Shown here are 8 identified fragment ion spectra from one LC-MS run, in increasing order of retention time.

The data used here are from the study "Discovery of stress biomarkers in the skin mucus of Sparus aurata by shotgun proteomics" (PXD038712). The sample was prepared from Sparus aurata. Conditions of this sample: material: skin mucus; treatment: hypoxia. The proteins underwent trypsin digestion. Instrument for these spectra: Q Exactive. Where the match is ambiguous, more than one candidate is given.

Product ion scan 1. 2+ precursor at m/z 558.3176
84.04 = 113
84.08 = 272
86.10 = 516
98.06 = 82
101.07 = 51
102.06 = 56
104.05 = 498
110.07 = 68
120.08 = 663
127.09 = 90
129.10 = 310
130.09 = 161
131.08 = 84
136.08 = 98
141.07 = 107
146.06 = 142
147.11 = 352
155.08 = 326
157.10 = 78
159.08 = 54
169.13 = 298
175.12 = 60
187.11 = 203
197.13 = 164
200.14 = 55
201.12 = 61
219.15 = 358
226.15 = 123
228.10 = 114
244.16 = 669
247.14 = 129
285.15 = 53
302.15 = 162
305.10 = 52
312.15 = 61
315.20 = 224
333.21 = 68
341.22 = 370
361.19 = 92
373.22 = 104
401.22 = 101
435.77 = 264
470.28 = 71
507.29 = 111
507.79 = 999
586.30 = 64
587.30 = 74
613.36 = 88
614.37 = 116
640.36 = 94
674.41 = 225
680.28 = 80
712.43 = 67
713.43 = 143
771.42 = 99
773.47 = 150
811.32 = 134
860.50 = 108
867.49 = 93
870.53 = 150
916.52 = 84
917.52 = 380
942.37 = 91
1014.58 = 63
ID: GTSPVDILSVK
Match confidence: confident, 99%
Mods: none
Bond coverage: 6 of 10
Protein: Vitellogenin domain-containing protein (apobb.1, A0A671W882)
Protein positions: 1357-1367
Species: Sparus aurata
Residues the ladder does not order: G1-T2, D6-L8, S9-V10
Annotated peaks:
84.04 = 113 (n/a)
84.08 = 272 (immonium K-NH3)
86.10 = 516 (immonium L/I)
98.06 = 82 (n/a)
101.07 = 51 (n/a)
102.06 = 56 (n/a)
104.05 = 498 (n/a)
110.07 = 68 (n/a)
120.08 = 663 (n/a)
127.09 = 90 (n/a)
129.10 = 310 (y1-H2O+)
130.09 = 161 (y1-NH3+)
131.08 = 84 (a2+)
136.08 = 98 (n/a)
141.07 = 107 (b2-H2O+)
146.06 = 142 (n/a)
147.11 = 352 (y1+)
155.08 = 326 (n/a)
157.10 = 78 (n/a)
159.08 = 54 (b2+)
169.13 = 298 (n/a)
175.12 = 60 (n/a)
187.11 = 203 (n/a)
197.13 = 164 (n/a)
200.14 = 55 (n/a)
201.12 = 61 (n/a)
219.15 = 358 (n/a)
226.15 = 123 (n/a)
228.10 = 114 (b3-H2O+)
244.16 = 669 (n/a)
247.14 = 129 (n/a)
285.15 = 53 (n/a)
302.15 = 162 (n/a)
305.10 = 52 (n/a)
312.15 = 61 (int. PVD)
315.20 = 224 (y3-H2O+)
333.21 = 68 (y3+)
341.22 = 370 (n/a)
361.19 = 92 (n/a)
373.22 = 104 (n/a)
401.22 = 101 (n/a)
435.77 = 264 (y8++)
470.28 = 71 (y9-H2O++)
507.29 = 111 (n/a)
507.79 = 999 (n/a)
586.30 = 64 (n/a)
587.30 = 74 (n/a)
613.36 = 88 (n/a)
614.37 = 116 (n/a)
640.36 = 94 (n/a)
674.41 = 225 (y6+)
680.28 = 80 (n/a)
712.43 = 67 (n/a)
713.43 = 143 (n/a)
771.42 = 99 (n/a)
773.47 = 150 (y7+)
811.32 = 134 (n/a)
860.50 = 108 (n/a)
867.49 = 93 (n/a)
870.53 = 150 (y8+)
916.52 = 84 (n/a)
917.52 = 380 (n/a)
942.37 = 91 (n/a)
1014.58 = 63 (n/a)
Further peaks fit a co-eluting peptide: VPGFVNAIAPK (2+), giving b2+ 197.13, y2+ 244.16, b4+ 401.22, y6+ 613.36, y7+ 712.43, y9+ 916.52

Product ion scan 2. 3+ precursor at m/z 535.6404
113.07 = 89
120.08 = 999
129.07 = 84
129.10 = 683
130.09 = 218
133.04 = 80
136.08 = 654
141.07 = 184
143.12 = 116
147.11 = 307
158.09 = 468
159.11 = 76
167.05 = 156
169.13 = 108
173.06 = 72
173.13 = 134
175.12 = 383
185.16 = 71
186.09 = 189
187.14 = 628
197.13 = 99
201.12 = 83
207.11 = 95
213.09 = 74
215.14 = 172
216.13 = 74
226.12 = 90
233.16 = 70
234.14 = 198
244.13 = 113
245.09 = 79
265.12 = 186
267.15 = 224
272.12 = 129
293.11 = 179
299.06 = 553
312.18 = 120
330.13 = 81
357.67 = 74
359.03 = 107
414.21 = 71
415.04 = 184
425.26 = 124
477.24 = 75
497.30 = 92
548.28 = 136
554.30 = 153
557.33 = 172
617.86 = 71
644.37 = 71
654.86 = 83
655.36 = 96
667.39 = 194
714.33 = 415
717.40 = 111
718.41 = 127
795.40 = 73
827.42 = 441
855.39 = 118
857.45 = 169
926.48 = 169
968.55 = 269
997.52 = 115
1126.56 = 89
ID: DGVVKREDLFIVSK
Match confidence: probable, 90%
Mods: none
Bond coverage: 6 of 13
Protein: aldose reductase (AKR1B1, A0A671YI04)
Protein positions: 81-94
Species: Sparus aurata
Residues the ladder does not order: K5-V12
Annotated peaks:
113.07 = 89 (n/a)
120.08 = 999 (immonium F)
129.07 = 84 (n/a)
129.10 = 683 (y1-H2O+)
130.09 = 218 (y1-NH3+)
133.04 = 80 (n/a)
136.08 = 654 (n/a)
141.07 = 184 (n/a)
143.12 = 116 (n/a)
147.11 = 307 (y1+)
158.09 = 468 (n/a)
159.11 = 76 (n/a)
167.05 = 156 (n/a)
169.13 = 108 (n/a)
173.06 = 72 (b2+)
173.13 = 134 (n/a)
175.12 = 383 (n/a)
185.16 = 71 (n/a)
186.09 = 189 (n/a)
187.14 = 628 (n/a)
197.13 = 99 (n/a)
201.12 = 83 (n/a)
207.11 = 95 (n/a)
213.09 = 74 (n/a)
215.14 = 172 (y4-NH3++)
216.13 = 74 (y2-H2O+)
226.12 = 90 (n/a)
233.16 = 70 (n/a)
234.14 = 198 (y2+)
244.13 = 113 (a3+)
245.09 = 79 (n/a)
265.12 = 186 (n/a)
267.15 = 224 (n/a)
272.12 = 129 (b3+)
293.11 = 179 (n/a)
299.06 = 553 (n/a)
312.18 = 120 (n/a)
330.13 = 81 (n/a)
357.67 = 74 (n/a)
359.03 = 107 (n/a)
414.21 = 71 (n/a)
415.04 = 184 (n/a)
425.26 = 124 (n/a)
477.24 = 75 (n/a)
497.30 = 92 (y13+++)
548.28 = 136 (n/a)
554.30 = 153 (n/a)
557.33 = 172 (n/a)
617.86 = 71 (y10++)
644.37 = 71 (n/a)
654.86 = 83 (n/a)
655.36 = 96 (n/a)
667.39 = 194 (y11++)
714.33 = 415 (n/a)
717.40 = 111 (n/a)
718.41 = 127 (n/a)
795.40 = 73 (n/a)
827.42 = 441 (n/a)
855.39 = 118 (n/a)
857.45 = 169 (n/a)
926.48 = 169 (n/a)
968.55 = 269 (n/a)
997.52 = 115 (n/a)
1126.56 = 89 (n/a)
Further peaks fit a co-eluting peptide: NAYEEAVLC(cam)EIHR (3+), giving y1+ 175.12, b2+ 186.09, y2+ 312.18, y3+ 425.26, y4+ 554.30, y5+ 714.33, y6+ 827.42, y7+ 926.48, y8+ 997.52, y9+ 1126.56

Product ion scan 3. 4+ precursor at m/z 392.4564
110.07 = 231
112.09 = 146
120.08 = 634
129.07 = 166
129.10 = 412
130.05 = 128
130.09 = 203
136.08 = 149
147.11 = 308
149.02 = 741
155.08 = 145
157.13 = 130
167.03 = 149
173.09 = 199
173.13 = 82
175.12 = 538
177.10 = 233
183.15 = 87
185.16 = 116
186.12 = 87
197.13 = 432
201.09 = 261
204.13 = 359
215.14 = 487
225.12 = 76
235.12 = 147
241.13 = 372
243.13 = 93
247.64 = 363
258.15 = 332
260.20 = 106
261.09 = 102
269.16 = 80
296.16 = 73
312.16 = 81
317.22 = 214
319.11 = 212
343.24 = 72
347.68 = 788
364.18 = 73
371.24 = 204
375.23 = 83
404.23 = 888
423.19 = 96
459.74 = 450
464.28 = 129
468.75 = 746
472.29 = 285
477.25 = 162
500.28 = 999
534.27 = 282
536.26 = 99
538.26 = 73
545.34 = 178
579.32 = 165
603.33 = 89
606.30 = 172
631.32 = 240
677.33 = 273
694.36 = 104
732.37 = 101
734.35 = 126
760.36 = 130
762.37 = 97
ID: TRLEMEIAEYRR
Match confidence: confident, 99%
Mods: none
Bond coverage: 9 of 11
Residues the ladder does not order: T1-R2, Y10-R11
Annotated peaks:
110.07 = 231 (n/a)
112.09 = 146 (immonium R-NH3)
120.08 = 634 (n/a)
129.07 = 166 (n/a)
129.10 = 412 (n/a)
130.05 = 128 (n/a)
130.09 = 203 (n/a)
136.08 = 149 (immonium Y)
147.11 = 308 (n/a)
149.02 = 741 (n/a)
155.08 = 145 (n/a)
157.13 = 130 (n/a)
167.03 = 149 (n/a)
173.09 = 199 (int. AE-CO)
173.13 = 82 (n/a)
175.12 = 538 (y1+)
177.10 = 233 (n/a)
183.15 = 87 (n/a)
185.16 = 116 (n/a)
186.12 = 87 (b3++)
197.13 = 432 (n/a)
201.09 = 261 (int. AE)
204.13 = 359 (n/a)
215.14 = 487 (int. LE-CO)
225.12 = 76 (int. LE-H2O)
235.12 = 147 (n/a)
241.13 = 372 (b2-NH3+)
243.13 = 93 (int. LE)
247.64 = 363 (y3++)
258.15 = 332 (b2+)
260.20 = 106 (n/a)
261.09 = 102 (int. EM)
269.16 = 80 (n/a)
296.16 = 73 (n/a)
312.16 = 81 (y4++)
317.22 = 214 (n/a)
319.11 = 212 (n/a)
343.24 = 72 (a3+)
347.68 = 788 (y5++)
364.18 = 73 (n/a)
371.24 = 204 (b3+)
375.23 = 83 (n/a)
404.23 = 888 (y6++)
423.19 = 96 (n/a)
459.74 = 450 (y7-H2O++)
464.28 = 129 (n/a)
468.75 = 746 (y7++)
472.29 = 285 (a4+)
477.25 = 162 (y3-NH3+)
500.28 = 999 (b4+)
534.27 = 282 (y8++)
536.26 = 99 (n/a)
538.26 = 73 (n/a)
545.34 = 178 (n/a)
579.32 = 165 (n/a)
603.33 = 89 (a5+)
606.30 = 172 (y4-NH3+)
631.32 = 240 (b5+)
677.33 = 273 (y5-NH3+)
694.36 = 104 (y5+)
732.37 = 101 (a6+)
734.35 = 126 (n/a)
760.36 = 130 (b6+)
762.37 = 97 (n/a)

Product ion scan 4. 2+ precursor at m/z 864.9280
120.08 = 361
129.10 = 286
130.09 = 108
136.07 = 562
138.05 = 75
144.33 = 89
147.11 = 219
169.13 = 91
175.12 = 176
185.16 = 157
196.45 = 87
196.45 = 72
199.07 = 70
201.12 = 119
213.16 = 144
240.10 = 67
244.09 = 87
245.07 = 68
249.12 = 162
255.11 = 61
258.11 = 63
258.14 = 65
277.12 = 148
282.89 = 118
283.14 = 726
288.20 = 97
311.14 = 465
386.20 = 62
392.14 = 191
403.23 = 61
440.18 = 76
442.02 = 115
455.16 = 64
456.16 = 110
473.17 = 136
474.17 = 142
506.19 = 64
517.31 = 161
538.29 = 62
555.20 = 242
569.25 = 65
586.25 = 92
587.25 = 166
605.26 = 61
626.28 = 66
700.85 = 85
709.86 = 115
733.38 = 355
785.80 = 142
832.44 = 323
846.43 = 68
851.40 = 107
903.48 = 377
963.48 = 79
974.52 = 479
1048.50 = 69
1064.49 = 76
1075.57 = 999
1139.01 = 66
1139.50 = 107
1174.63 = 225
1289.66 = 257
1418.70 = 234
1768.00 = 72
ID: YFEDVTAAVSEVRDK
Match confidence: confident, 99%
Mods: none
Bond coverage: 10 of 14
Residues the ladder does not order: Y1-F2, S10-E11, V12-D14
Annotated peaks:
120.08 = 361 (immonium F)
129.10 = 286 (y1-H2O+)
130.09 = 108 (y1-NH3+)
136.07 = 562 (immonium Y)
138.05 = 75 (n/a)
144.33 = 89 (n/a)
147.11 = 219 (y1+)
169.13 = 91 (n/a)
175.12 = 176 (n/a)
185.16 = 157 (n/a)
196.45 = 87 (n/a)
196.45 = 72 (n/a)
199.07 = 70 (n/a)
201.12 = 119 (int. VT)
213.16 = 144 (n/a)
240.10 = 67 (n/a)
244.09 = 87 (n/a)
245.07 = 68 (int. ED)
249.12 = 162 (int. FE-CO)
255.11 = 61 (n/a)
258.11 = 63 (n/a)
258.14 = 65 (int. AVS)
277.12 = 148 (int. FE)
282.89 = 118 (n/a)
283.14 = 726 (a2+)
288.20 = 97 (n/a)
311.14 = 465 (b2+)
386.20 = 62 (n/a)
392.14 = 191 (int. FED)
403.23 = 61 (n/a)
440.18 = 76 (b3+)
442.02 = 115 (n/a)
455.16 = 64 (n/a)
456.16 = 110 (n/a)
473.17 = 136 (n/a)
474.17 = 142 (n/a)
506.19 = 64 (n/a)
517.31 = 161 (y4+)
538.29 = 62 (y10++)
555.20 = 242 (b4+)
569.25 = 65 (n/a)
586.25 = 92 (n/a)
587.25 = 166 (n/a)
605.26 = 61 (n/a)
626.28 = 66 (n/a)
700.85 = 85 (y13-H2O++)
709.86 = 115 (y13++)
733.38 = 355 (y6+)
785.80 = 142 (n/a)
832.44 = 323 (y7+)
846.43 = 68 (n/a)
851.40 = 107 (n/a)
903.48 = 377 (y8+)
963.48 = 79 (n/a)
974.52 = 479 (y9+)
1048.50 = 69 (n/a)
1064.49 = 76 (n/a)
1075.57 = 999 (y10+)
1139.01 = 66 (n/a)
1139.50 = 107 (n/a)
1174.63 = 225 (y11+)
1289.66 = 257 (y12+)
1418.70 = 234 (y13+)
1768.00 = 72 (n/a)

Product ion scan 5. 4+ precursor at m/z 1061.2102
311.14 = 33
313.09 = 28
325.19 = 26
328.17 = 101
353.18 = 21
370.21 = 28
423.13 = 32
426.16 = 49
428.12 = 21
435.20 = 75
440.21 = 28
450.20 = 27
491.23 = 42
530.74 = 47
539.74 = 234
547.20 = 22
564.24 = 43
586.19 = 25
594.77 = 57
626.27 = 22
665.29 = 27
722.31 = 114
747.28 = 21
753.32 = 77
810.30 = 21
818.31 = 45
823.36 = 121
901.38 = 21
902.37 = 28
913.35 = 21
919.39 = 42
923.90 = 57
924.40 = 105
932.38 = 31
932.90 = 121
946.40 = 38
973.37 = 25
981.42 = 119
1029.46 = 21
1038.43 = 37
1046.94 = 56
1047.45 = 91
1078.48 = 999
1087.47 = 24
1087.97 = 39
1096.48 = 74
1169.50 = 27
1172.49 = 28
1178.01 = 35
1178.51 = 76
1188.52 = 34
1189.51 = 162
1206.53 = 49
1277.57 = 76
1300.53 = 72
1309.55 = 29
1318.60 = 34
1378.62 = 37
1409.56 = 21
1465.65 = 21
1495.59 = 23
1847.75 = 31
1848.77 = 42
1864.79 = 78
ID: QGALSC(cam)SGGTKPSSPSC(cam)MAPMVYFDC(cam)STAQPGTTGTEC(cam)QK
Match confidence: probable, 90%
Mods: carbamidomethylation on C6, carbamidomethylation on C17, carbamidomethylation on C26 and carbamidomethylation on C38
Bond coverage: 19 of 39
Protein: VWFD domain-containing protein (A0A671UB16)
Protein positions: 668-707
Species: Sparus aurata
Residues the ladder does not order: Q1-L4, S5-T10, K11-S14, P15-A19, P20-M21, F24-C26, C38-K40
Annotated peaks:
311.14 = 33 (int. YF)
313.09 = 28 (n/a)
325.19 = 26 (n/a)
328.17 = 101 (int. PMV)
353.18 = 21 (b4-NH3+)
370.21 = 28 (b4+)
423.13 = 32 (int. FDC(cam))
426.16 = 49 (int. YFD)
428.12 = 21 (n/a)
435.20 = 75 (y3+)
440.21 = 28 (b5-NH3+)
450.20 = 27 (n/a)
491.23 = 42 (int. PMVY)
530.74 = 47 (y10-H2O++)
539.74 = 234 (y10++)
547.20 = 22 (int. PSC(cam)MA)
564.24 = 43 (y4+)
586.19 = 25 (int. YFDC(cam))
594.77 = 57 (y11-H2O++)
626.27 = 22 (n/a)
665.29 = 27 (y5+)
722.31 = 114 (y6+)
747.28 = 21 (n/a)
753.32 = 77 (int. PMVYFD)
810.30 = 21 (n/a)
818.31 = 45 (n/a)
823.36 = 121 (y7+)
901.38 = 21 (b10-H2O+)
902.37 = 28 (b10-NH3+)
913.35 = 21 (n/a)
919.39 = 42 (b10+)
923.90 = 57 (b19-H2O++)
924.40 = 105 (y8+)
932.38 = 31 (n/a)
932.90 = 121 (b19++)
946.40 = 38 (n/a)
973.37 = 25 (n/a)
981.42 = 119 (y9+)
1029.46 = 21 (b11-H2O+)
1038.43 = 37 (b21-NH3++)
1046.94 = 56 (b21++)
1047.45 = 91 (b21++ 13C)
1078.48 = 999 (y10+)
1087.47 = 24 (b22-H2O++)
1087.97 = 39 (b22-NH3++)
1096.48 = 74 (b22++)
1169.50 = 27 (b23-NH3++)
1172.49 = 28 (n/a)
1178.01 = 35 (b23++)
1178.51 = 76 (b23++ 13C)
1188.52 = 34 (y11-H2O+)
1189.51 = 162 (y21++)
1206.53 = 49 (y11+)
1277.57 = 76 (y12+)
1300.53 = 72 (b25-NH3++)
1309.55 = 29 (n/a)
1318.60 = 34 (b14+)
1378.62 = 37 (y13+)
1409.56 = 21 (n/a)
1465.65 = 21 (y14+)
1495.59 = 23 (n/a)
1847.75 = 31 (b19-NH3+)
1848.77 = 42 (b19-NH3+ 13C)
1864.79 = 78 (b19+)

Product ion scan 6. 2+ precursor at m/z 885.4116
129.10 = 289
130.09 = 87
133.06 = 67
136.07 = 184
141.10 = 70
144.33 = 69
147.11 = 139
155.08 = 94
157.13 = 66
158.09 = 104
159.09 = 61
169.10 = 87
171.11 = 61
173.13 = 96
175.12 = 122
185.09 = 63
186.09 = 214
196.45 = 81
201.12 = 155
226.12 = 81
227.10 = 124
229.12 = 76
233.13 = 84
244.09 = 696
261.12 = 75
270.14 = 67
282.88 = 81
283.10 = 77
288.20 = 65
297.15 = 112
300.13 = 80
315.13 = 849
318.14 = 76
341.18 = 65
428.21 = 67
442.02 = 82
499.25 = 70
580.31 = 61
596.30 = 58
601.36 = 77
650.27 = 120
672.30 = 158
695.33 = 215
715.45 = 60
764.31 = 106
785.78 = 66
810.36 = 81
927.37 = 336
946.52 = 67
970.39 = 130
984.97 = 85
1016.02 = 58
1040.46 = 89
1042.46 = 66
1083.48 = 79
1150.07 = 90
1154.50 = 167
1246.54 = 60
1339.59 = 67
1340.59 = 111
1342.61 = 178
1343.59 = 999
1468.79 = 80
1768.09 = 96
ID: DQAIPYIC(cam)NDYEIR
Match confidence: confident, 99%
Mods: carbamidomethylation on C8
Bond coverage: 7 of 13
Residues the ladder does not order: D1-Q2, P5-N9, Y11-E12
Annotated peaks:
129.10 = 289 (n/a)
130.09 = 87 (n/a)
133.06 = 67 (n/a)
136.07 = 184 (immonium Y)
141.10 = 70 (n/a)
144.33 = 69 (n/a)
147.11 = 139 (n/a)
155.08 = 94 (n/a)
157.13 = 66 (n/a)
158.09 = 104 (y1-NH3+)
159.09 = 61 (n/a)
169.10 = 87 (n/a)
171.11 = 61 (n/a)
173.13 = 96 (n/a)
175.12 = 122 (y1+)
185.09 = 63 (n/a)
186.09 = 214 (n/a)
196.45 = 81 (n/a)
201.12 = 155 (n/a)
226.12 = 81 (n/a)
227.10 = 124 (n/a)
229.12 = 76 (n/a)
233.13 = 84 (n/a)
244.09 = 696 (b2+)
261.12 = 75 (n/a)
270.14 = 67 (n/a)
282.88 = 81 (n/a)
283.10 = 77 (n/a)
288.20 = 65 (y2+)
297.15 = 112 (n/a)
300.13 = 80 (n/a)
315.13 = 849 (b3+)
318.14 = 76 (n/a)
341.18 = 65 (n/a)
428.21 = 67 (b4+)
442.02 = 82 (n/a)
499.25 = 70 (n/a)
580.31 = 61 (y4+)
596.30 = 58 (n/a)
601.36 = 77 (n/a)
650.27 = 120 (n/a)
672.30 = 158 (n/a)
695.33 = 215 (y5+)
715.45 = 60 (n/a)
764.31 = 106 (n/a)
785.78 = 66 (n/a)
810.36 = 81 (n/a)
927.37 = 336 (n/a)
946.52 = 67 (n/a)
970.39 = 130 (n/a)
984.97 = 85 (n/a)
1016.02 = 58 (n/a)
1040.46 = 89 (n/a)
1042.46 = 66 (n/a)
1083.48 = 79 (n/a)
1150.07 = 90 (n/a)
1154.50 = 167 (n/a)
1246.54 = 60 (n/a)
1339.59 = 67 (n/a)
1340.59 = 111 (n/a)
1342.61 = 178 (y10+)
1343.59 = 999 (n/a)
1468.79 = 80 (n/a)
1768.09 = 96 (n/a)

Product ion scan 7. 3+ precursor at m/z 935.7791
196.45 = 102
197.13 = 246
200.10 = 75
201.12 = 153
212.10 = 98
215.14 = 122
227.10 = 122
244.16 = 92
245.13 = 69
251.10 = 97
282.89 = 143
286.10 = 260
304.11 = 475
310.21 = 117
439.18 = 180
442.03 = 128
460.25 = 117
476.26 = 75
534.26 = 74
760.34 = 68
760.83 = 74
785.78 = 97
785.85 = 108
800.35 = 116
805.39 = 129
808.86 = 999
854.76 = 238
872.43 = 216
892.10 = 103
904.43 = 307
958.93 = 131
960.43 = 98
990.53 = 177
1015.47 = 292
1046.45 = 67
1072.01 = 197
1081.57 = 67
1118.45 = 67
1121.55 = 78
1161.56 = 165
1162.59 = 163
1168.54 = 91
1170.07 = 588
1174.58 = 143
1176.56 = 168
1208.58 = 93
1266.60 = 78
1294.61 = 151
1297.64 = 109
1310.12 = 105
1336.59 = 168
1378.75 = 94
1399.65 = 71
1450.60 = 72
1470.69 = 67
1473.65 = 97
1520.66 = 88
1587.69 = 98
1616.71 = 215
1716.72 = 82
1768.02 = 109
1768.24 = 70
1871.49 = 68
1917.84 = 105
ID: TSDYPVILSLENHC(cam)SVEQQEVMAR
Match confidence: confident, 99%
Mods: carbamidomethylation on C14
Bond coverage: 12 of 23
Protein: Phosphoinositide phospholipase C (PLCD1, A0A671YCM3)
Protein positions: 400-423
Species: Sparus aurata
Residues the ladder does not order: T1-D3, S9-L10, S15-E20, V21-R24
Annotated peaks:
196.45 = 102 (n/a)
197.13 = 246 (n/a)
200.10 = 75 (n/a)
201.12 = 153 (n/a)
212.10 = 98 (n/a)
215.14 = 122 (n/a)
227.10 = 122 (n/a)
244.16 = 92 (n/a)
245.13 = 69 (n/a)
251.10 = 97 (n/a)
282.89 = 143 (n/a)
286.10 = 260 (b3-H2O+)
304.11 = 475 (b3+)
310.21 = 117 (int. PVI)
439.18 = 180 (n/a)
442.03 = 128 (n/a)
460.25 = 117 (n/a)
476.26 = 75 (y4+)
534.26 = 74 (n/a)
760.34 = 68 (n/a)
760.83 = 74 (n/a)
785.78 = 97 (n/a)
785.85 = 108 (n/a)
800.35 = 116 (n/a)
805.39 = 129 (n/a)
808.86 = 999 (n/a)
854.76 = 238 (n/a)
872.43 = 216 (n/a)
892.10 = 103 (n/a)
904.43 = 307 (n/a)
958.93 = 131 (y16++)
960.43 = 98 (n/a)
990.53 = 177 (n/a)
1015.47 = 292 (y17++)
1046.45 = 67 (n/a)
1072.01 = 197 (y18++)
1081.57 = 67 (n/a)
1118.45 = 67 (n/a)
1121.55 = 78 (y19++)
1161.56 = 165 (y20-NH3++)
1162.59 = 163 (n/a)
1168.54 = 91 (n/a)
1170.07 = 588 (y20++)
1174.58 = 143 (n/a)
1176.56 = 168 (y10+)
1208.58 = 93 (n/a)
1266.60 = 78 (n/a)
1294.61 = 151 (n/a)
1297.64 = 109 (n/a)
1310.12 = 105 (n/a)
1336.59 = 168 (y11+)
1378.75 = 94 (n/a)
1399.65 = 71 (n/a)
1450.60 = 72 (n/a)
1470.69 = 67 (n/a)
1473.65 = 97 (y12+)
1520.66 = 88 (n/a)
1587.69 = 98 (y13+)
1616.71 = 215 (n/a)
1716.72 = 82 (y14+)
1768.02 = 109 (n/a)
1768.24 = 70 (n/a)
1871.49 = 68 (n/a)
1917.84 = 105 (n/a)

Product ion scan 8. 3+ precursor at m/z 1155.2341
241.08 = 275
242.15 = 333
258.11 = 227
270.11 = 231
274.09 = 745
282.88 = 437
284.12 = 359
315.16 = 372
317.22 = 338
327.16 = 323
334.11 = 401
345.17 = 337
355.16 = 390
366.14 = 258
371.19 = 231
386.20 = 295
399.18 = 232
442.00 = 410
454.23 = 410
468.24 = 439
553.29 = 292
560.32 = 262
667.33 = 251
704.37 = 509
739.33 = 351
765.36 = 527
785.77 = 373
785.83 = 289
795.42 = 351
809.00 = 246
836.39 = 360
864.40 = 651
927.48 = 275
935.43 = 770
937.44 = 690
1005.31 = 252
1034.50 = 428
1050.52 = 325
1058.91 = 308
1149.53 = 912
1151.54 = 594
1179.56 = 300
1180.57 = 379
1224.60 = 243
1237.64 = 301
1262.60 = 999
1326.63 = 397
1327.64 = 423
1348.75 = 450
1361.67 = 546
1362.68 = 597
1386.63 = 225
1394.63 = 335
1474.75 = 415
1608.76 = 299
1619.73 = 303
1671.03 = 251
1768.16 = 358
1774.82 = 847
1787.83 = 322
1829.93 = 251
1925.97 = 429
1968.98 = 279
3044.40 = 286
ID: GPDLAVNFLSENFSGSPEGALVLDVAC(cam)GSGWVAK
Match confidence: probable, 90%
Mods: carbamidomethylation on C27
Bond coverage: 15 of 33
Protein: Methyltransferase-like protein 27 (LOC115591624, A0A671UQD7)
Protein positions: 48-81
Species: Sparus aurata
Residues the ladder does not order: G1-D3, L4-A5, F8-L9, S10-A20, G28-S29, G30-W31, V32-K34
Annotated peaks:
241.08 = 275 (n/a)
242.15 = 333 (int. GAL)
258.11 = 227 (int. EGA)
270.11 = 231 (b3+)
274.09 = 745 (n/a)
282.88 = 437 (n/a)
284.12 = 359 (int. PEG)
315.16 = 372 (n/a)
317.22 = 338 (y3+)
327.16 = 323 (n/a)
334.11 = 401 (n/a)
345.17 = 337 (n/a)
355.16 = 390 (int. PEGA)
366.14 = 258 (n/a)
371.19 = 231 (int. EGAL)
386.20 = 295 (n/a)
399.18 = 232 (n/a)
442.00 = 410 (n/a)
454.23 = 410 (b5+)
468.24 = 439 (int. PEGAL)
553.29 = 292 (b6+)
560.32 = 262 (y5+)
667.33 = 251 (b7+)
704.37 = 509 (y7+)
739.33 = 351 (n/a)
765.36 = 527 (n/a)
785.77 = 373 (n/a)
785.83 = 289 (n/a)
795.42 = 351 (n/a)
809.00 = 246 (n/a)
836.39 = 360 (n/a)
864.40 = 651 (y8+)
927.48 = 275 (b9+)
935.43 = 770 (y9+)
937.44 = 690 (n/a)
1005.31 = 252 (n/a)
1034.50 = 428 (y10+)
1050.52 = 325 (n/a)
1058.91 = 308 (n/a)
1149.53 = 912 (y11+)
1151.54 = 594 (n/a)
1179.56 = 300 (n/a)
1180.57 = 379 (n/a)
1224.60 = 243 (n/a)
1237.64 = 301 (n/a)
1262.60 = 999 (y12+)
1326.63 = 397 (n/a)
1327.64 = 423 (n/a)
1348.75 = 450 (n/a)
1361.67 = 546 (y13+)
1362.68 = 597 (y13+ 13C)
1386.63 = 225 (n/a)
1394.63 = 335 (n/a)
1474.75 = 415 (y14+)
1608.76 = 299 (n/a)
1619.73 = 303 (n/a)
1671.03 = 251 (n/a)
1768.16 = 358 (n/a)
1774.82 = 847 (n/a)
1787.83 = 322 (n/a)
1829.93 = 251 (n/a)
1925.97 = 429 (n/a)
1968.98 = 279 (n/a)
3044.40 = 286 (n/a)